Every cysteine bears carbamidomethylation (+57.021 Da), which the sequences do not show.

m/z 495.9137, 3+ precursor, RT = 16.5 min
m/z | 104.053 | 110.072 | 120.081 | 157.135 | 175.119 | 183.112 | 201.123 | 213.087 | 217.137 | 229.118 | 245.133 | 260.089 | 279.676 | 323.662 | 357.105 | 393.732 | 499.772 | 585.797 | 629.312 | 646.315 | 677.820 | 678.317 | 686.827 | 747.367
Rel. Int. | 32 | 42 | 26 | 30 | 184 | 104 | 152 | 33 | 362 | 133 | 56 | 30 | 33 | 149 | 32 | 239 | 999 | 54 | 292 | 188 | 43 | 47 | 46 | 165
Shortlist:
1. LDSGDPDVEAGVRR | confident
Chemical formula: C60H100N20O24; Monoisotopic mass: 1484.7219 Da; Mass error: -1.8 ppm; Share of listed intensity explained: 66%; Source protein: Membrane alanine aminopeptidase (CCNA_01202, A0A0H3C5Y0); Residues: 604-617; Organism: Caulobacter vibrioides; Observed mass: 1484.719 Da
Assignments: 175.119 y1+, 201.123 a2+, 213.087 int. DP, 229.118 b2+, 260.089 int. DSG, 279.676 y5++, 393.732 y7++, 499.772 y9++, 585.797 y11++, 629.312 y12++, 677.820 y13-H2O++, 678.317 y13-NH3++, 686.827 y13++

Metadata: Derived from Caulobacter vibrioides. Sample details: strain: NA1000 derivative; material: cells; extract: anti-FLAG co-immunoprecipitation after formaldehyde crosslinking. Protein cleavage by trypsin. Acquisition: HCD on Q Exactive Plus.